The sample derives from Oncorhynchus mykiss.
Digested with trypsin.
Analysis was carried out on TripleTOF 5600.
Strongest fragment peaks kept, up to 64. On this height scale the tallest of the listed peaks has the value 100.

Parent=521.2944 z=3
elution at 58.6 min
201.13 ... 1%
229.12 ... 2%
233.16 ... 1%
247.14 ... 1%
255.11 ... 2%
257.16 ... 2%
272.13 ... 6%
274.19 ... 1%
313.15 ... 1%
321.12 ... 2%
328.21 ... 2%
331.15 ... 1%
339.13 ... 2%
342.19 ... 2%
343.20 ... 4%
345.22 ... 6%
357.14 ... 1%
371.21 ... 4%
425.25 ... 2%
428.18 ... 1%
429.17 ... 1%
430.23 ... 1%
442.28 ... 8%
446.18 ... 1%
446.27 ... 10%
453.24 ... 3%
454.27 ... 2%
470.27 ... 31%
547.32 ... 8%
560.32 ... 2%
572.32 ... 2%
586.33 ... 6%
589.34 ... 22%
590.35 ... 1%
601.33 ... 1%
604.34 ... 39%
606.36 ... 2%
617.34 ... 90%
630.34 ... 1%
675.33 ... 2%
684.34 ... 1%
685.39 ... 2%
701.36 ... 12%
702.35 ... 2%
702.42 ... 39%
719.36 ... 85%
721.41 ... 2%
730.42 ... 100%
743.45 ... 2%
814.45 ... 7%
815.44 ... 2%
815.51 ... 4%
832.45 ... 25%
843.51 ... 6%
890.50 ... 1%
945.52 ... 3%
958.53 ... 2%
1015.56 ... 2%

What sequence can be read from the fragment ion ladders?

The precursor m/z of 521.2944 at charge 3+ translates to a neutral mass of 1560.861 Da.

y ladder from the C-terminus, baseline water + proton = 19.018:
y2 274.19: +255.17 = tentatively R + V, order unknown
y3 345.22: +71.03 = A
y4 446.27: +101.05 = T
y5 547.32: +101.05 = T
y6 604.34: +57.02 = G
y7 719.36: +115.02 = D
y8 832.45: +113.09 = L/I
y9 945.52: +113.07 = L/I
Mass difference, last y ion to MH+: 616.35 = a gap, left open

From a start of one proton (1.007), the b ions read from the N-terminal end:
b2 272.13: +271.12 = tentatively D + R, order unknown
b4 470.27: +198.14 = tentatively V + V
b5 617.34: +147.07 = F
b6 730.42: +113.08 = L/I
b7 843.51: +113.09 = L/I
b8 958.53: +115.02 = D
b9 1015.56: +57.03 = G

That gives [gap 271.12][gap 198.14]FLLDGTTA[gap 255.17]; these steps do not settle the rest. L = Leu or Ile.

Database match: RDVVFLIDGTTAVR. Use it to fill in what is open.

- RD: calculated 271.128, observed 271.12
- VV: calculated 198.137, observed 198.14
- VR: calculated 255.170, observed 255.17
Peptide mass: 1560.862 Da (calculated).

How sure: confident
Peak identities:
mz,ion
274.19,y_2
345.22,y_3
446.27,y_4
547.32,y_5
604.34,y_6
719.36,y_7
832.45,y_8
945.52,y_9
272.13,b_2
470.27,b_4
617.34,b_5
730.42,b_6
843.51,b_7
958.53,b_8
1015.56,b_9
257.16,y_2-NH3
586.33,y_6-H2O
701.36,y_7-H2O
814.45,y_8-H2O
255.11,b_2-NH3
453.24,b_4-NH3
343.20,a_3
589.34,a_5
702.42,a_6
815.51,a_7
229.12,ID internal
247.14,VF internal